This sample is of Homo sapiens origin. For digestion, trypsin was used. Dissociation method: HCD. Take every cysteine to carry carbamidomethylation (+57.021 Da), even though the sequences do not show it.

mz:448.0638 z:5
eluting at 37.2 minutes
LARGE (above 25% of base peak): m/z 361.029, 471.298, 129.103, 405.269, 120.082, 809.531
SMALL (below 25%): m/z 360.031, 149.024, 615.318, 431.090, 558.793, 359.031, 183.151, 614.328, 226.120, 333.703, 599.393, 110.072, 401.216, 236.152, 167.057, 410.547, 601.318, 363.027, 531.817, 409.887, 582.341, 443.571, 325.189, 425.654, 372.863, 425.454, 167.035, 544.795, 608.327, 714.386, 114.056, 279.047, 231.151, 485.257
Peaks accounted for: 110.072 -> imm(H) | 114.056 -> b1 | 120.082 -> imm(F) | 129.103 -> y1-H2O | 236.152 -> y4 2+ | 325.189 -> internal PQV | 405.269 -> y7 2+ | 410.547 -> b11 3+ | 425.454 -> y19 5+ | 425.654 -> y19 5+ M+1 | 443.571 -> b12 3+ | 471.298 -> y4 | 485.257 -> b4-H2O | 599.393 -> y5 | 615.318 -> b11 2+ | 714.386 -> b13 2+ | 809.531 -> y7
Top candidate: (+42.01)-AFNKPHLANGHVVPIKPQVK - fairly high, 90%
Chemical formula: C104H166N30O25; Theoretical neutral mass: 2235.2640 Da; Bonds covered: 6 of 19; From protein: Mitotic interactor and substrate of PLK1 (MISP, Q8IVT2); Organism: Homo sapiens; Order not shown by the fragments: F2-H11, P14-I15, P17-K20